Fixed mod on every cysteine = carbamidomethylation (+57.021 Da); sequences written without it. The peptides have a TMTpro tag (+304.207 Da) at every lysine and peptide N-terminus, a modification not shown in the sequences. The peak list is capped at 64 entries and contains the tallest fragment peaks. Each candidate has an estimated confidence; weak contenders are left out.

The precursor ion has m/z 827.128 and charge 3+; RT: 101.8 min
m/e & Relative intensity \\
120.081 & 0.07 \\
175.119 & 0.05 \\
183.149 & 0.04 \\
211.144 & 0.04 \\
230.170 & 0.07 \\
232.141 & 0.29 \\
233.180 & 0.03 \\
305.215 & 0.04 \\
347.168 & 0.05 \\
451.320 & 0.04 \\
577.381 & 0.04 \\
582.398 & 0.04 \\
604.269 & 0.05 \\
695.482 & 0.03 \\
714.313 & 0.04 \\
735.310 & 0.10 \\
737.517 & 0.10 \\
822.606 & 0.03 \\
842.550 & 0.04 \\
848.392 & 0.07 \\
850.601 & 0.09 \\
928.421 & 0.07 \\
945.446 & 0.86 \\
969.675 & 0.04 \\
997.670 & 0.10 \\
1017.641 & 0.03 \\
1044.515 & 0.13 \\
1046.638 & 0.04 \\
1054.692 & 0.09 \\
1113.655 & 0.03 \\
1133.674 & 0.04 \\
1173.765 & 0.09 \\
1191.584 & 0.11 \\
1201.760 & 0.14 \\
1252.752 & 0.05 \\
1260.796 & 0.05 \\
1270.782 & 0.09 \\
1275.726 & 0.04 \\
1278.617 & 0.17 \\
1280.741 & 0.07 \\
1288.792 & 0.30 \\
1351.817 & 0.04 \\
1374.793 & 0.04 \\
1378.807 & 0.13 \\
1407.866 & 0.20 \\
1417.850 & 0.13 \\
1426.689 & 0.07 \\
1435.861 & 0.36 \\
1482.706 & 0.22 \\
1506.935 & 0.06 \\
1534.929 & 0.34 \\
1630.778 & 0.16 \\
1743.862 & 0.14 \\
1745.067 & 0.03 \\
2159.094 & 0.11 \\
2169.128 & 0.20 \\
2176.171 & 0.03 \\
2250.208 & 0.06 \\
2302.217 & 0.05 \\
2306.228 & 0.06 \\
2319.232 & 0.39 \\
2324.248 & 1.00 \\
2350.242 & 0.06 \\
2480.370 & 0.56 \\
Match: KLFGFSFVPLMQEDGR, 0.99
Modifications: only the fixed ones
Chemical formula: C103[13C]14H181N23[15N]4O29S
Calculated mass: 2478.3590 Da
Share of listed intensity explained: 56%
Cleavages seen: 14 of 15
From protein: Dedicator of cytokinesis protein 4 (Dock4, A0A8I5ZNR8)
Species: Rattus norvegicus
Residues whose order the peaks leave open: Q12-E13
Identified fragments: y8 at 945.446, b7 at 1435.861, b8 at 1534.929, b6 at 1288.792, y2 at 232.141, y13 at 1482.706, a7 at 1407.866, y11 at 1278.617, b5 at 1201.760, b7-H2O at 1417.850, y9 at 1044.515, y10 at 1191.584, y6 at 735.310, b3 at 997.670, b1 at 737.517, b2 at 850.601, b4 at 1054.692, a5 at 1173.765, b6-H2O at 1270.782, y8-NH3 at 928.421, Imm-F at 120.081, y7 at 848.392, a8 at 1506.935, y3 at 347.168, y5 at 604.269, a6 at 1260.796, y1 at 175.119, int(PL) at 211.144, cleaved tag at 305.215, a3 at 969.675, int(PLMQED) at 714.313, int(PL-CO) at 183.149, b10 at 1745.067, a2 at 822.606

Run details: Sampled organism(s): Rattus norvegicus. The sample: material: hippocampus; time: young adult (8 weeks old at start); tmt mix: ethanol gavage and water gavage rats; fraction: 3. The enzyme used for digestion was trypsin. Acquired on Q Exactive HF.